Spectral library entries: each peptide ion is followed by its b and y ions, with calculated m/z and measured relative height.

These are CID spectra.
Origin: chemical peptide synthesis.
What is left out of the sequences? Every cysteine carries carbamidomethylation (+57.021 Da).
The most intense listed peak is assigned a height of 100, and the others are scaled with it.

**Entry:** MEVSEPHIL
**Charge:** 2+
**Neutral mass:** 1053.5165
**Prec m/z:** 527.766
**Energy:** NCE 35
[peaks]
245.186|2 = y2+
261.090|67 = b2+
348.190|3 = y6++
360.159|27 = b3+
382.245|3 = y3+
397.724|4 = y7++
405.676|5 = b7++
447.191|6 = b4+
462.218|18 = b8++
479.298|54 = y4+
576.233|14 = b5+
608.340|10 = y5+
695.372|65 = y6+
794.441|100 = y7+
810.345|4 = b7+
923.483|12 = y8+

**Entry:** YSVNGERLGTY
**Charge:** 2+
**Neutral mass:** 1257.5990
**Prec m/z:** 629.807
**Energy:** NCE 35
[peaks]
182.081|7 = y1+
251.103|23 = b2+
283.129|20 = y2+
305.171|2 = y5++
340.150|13 = y3+
350.171|4 = b3+
453.234|18 = y4+
455.225|1 = y8++
460.235|2 = b8++
464.214|27 = b4+
488.746|3 = b9++
504.759|36 = y9++
521.235|19 = b5+
539.270|65 = b10++
548.275|13 = y10++
609.336|43 = y5+
650.278|4 = b6+
738.378|22 = y6+
795.400|80 = y7+
806.379|38 = b7+
909.442|100 = y8+
919.463|46 = b8+
976.485|29 = b9+
1008.511|46 = y9+
1077.532|21 = b10+
1095.543|10 = y10+

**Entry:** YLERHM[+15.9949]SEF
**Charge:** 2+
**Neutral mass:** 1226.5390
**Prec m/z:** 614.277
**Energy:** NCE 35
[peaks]
277.155|10 = b2+
295.129|1 = y2+
350.182|2 = b5++
382.161|2 = y3+
406.197|3 = b3+
423.700|7 = b6++
467.216|12 = b7++
476.203|3 = y7++
529.196|3 = y4+
531.737|100 = b8++
532.745|5 = y8++
562.298|9 = b4+
666.255|5 = y5+
699.357|13 = b5+
822.356|9 = y6+
846.393|12 = b6+
933.425|6 = b7+
951.399|11 = y7+
1062.467|2 = b8+